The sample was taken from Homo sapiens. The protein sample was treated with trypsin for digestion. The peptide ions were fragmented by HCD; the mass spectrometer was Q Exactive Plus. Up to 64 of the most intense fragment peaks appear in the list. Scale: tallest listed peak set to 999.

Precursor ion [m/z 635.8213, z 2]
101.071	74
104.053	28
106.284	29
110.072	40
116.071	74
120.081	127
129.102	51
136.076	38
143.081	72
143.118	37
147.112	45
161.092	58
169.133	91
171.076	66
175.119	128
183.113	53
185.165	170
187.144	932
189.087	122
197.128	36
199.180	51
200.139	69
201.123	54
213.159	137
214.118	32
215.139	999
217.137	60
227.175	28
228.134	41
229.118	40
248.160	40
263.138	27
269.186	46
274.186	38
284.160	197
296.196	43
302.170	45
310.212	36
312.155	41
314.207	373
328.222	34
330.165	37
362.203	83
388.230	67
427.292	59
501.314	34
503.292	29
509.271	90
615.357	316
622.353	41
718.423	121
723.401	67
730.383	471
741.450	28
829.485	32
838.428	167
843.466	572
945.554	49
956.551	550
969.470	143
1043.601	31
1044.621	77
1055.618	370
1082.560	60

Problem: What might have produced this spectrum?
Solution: STLMDTLFNTK
ID confidence: 0.99
Next best: n/a

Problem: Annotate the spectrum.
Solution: {"y1": 147.112, "y2": 248.160, "y3": 362.203, "y4": 509.271, "y5": 622.353, "y6": 723.401, "y7": 838.428, "y8": 969.470, "y9": 1082.560, "b2": 189.087, "b3": 302.170, "y1-H2O": 129.102, "b2-H2O": 171.076, "b3-H2O": 284.160, "a2": 161.092, "immonium M": 104.053, "immonium F": 120.081}